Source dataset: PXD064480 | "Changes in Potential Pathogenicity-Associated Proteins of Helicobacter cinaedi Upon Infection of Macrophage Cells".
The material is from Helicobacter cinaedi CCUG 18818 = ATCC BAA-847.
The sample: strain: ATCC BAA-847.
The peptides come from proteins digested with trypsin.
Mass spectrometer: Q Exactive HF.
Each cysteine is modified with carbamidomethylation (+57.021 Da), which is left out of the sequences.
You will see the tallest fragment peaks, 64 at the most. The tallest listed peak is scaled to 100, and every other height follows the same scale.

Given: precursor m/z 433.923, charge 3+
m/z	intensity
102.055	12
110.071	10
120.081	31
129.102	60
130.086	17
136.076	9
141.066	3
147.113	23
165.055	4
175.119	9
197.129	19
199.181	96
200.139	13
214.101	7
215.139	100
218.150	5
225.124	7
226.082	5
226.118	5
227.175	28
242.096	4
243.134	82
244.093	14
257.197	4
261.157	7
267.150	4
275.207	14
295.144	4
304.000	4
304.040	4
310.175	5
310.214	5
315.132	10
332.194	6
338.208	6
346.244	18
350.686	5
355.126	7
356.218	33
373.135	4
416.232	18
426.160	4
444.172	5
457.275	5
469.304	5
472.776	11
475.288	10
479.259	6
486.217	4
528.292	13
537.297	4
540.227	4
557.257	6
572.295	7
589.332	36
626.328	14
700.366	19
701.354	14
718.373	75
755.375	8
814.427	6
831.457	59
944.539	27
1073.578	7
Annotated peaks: 147.11 [y1 +K], 275.21 [y2 +K], 346.24 [y3 +A], 475.29 [y4 +E], 589.33 [y5 +N], 718.37 [y6 +E], 831.46 [y7 +I], 416.23 [y7²⁺], 944.54 [y8 +L], 472.78 [y8²⁺], 1073.58 [y9 +E], 537.30 [y9²⁺], 227.18 [b2 +IL], 356.22 [b3 +E], 469.30 [b4 +L], 129.10 [y1-H2O], 130.09 [y1-NH3], 257.20 [y2-H2O], 457.28 [y4-H2O], 700.37 [y6-H2O], 701.35 [y6-NH3], 350.69 [y6-H2O²⁺], 814.43 [y7-NH3], 528.29 [y9-H2O²⁺], 338.21 [b3-H2O], 199.18 [a2], 200.14 [int AK], 215.14 [int LE-CO], 225.12 [int LE-H2O], 226.08 [int EN-H2O], 243.13 [int LE], 244.09 [int EN], 315.13 [int NEA], 355.13 [int ENE-H2O], 373.14 [int ENE], 444.17 [int ENEA], 486.22 [int IENE], 102.06 [immonium E]
Hits:
1) ILELIENEAKK (99%)
Theoretical neutral mass: 1298.7446 Da
Neutral mass: 1298.747 Da